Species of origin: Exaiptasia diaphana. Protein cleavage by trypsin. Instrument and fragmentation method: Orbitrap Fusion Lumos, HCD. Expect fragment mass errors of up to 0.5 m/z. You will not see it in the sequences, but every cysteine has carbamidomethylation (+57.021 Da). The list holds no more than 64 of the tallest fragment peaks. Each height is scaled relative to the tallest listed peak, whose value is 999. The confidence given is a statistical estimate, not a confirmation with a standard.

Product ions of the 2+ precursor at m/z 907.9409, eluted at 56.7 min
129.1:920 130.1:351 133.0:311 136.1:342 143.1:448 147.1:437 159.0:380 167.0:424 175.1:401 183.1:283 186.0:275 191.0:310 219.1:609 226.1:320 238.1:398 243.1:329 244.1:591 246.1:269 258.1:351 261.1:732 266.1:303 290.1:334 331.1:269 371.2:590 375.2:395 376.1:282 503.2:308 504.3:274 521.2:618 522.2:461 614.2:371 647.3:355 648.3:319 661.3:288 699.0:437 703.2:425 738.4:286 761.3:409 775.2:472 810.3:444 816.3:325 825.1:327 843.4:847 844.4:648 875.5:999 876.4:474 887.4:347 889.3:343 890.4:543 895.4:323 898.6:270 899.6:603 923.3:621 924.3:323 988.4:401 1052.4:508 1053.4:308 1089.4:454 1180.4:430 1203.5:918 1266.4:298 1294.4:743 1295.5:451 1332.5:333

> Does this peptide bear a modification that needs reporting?
No, none to report.

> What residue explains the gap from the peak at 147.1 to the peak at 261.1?
Measured gap 114.0 versus residue mass 114.0: a match to asparagine (N).

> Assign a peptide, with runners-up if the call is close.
{"RVDFEYIEQNPYNK": 0.99}

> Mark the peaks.
147.1 is y1; 261.1 is y2; 521.2 is y4; 371.2 is b3; 647.3 is b5; 810.3 is b6; 923.3 is b7; 1052.4 is b8; 1180.4 is b9; 1294.4 is b10; 243.1 is y2-H2O; 238.1 is b2-H2O; 129.1 is a1 or y1-H2O; 503.2 is y4-H2O or y8^2; 898.6 is precursor-H2O^2; 136.1 is immonium Y; 924.3 is b7 isotope; 1053.4 is b8 isotope; 1295.5 is b10 isotope

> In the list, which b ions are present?
b3, b5, b6, b7, b8, b9 and b10.

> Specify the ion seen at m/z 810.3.
Assignment for m/z 810.3: b6, i.e. the first 6 residues (RVDFEY), charge 1+.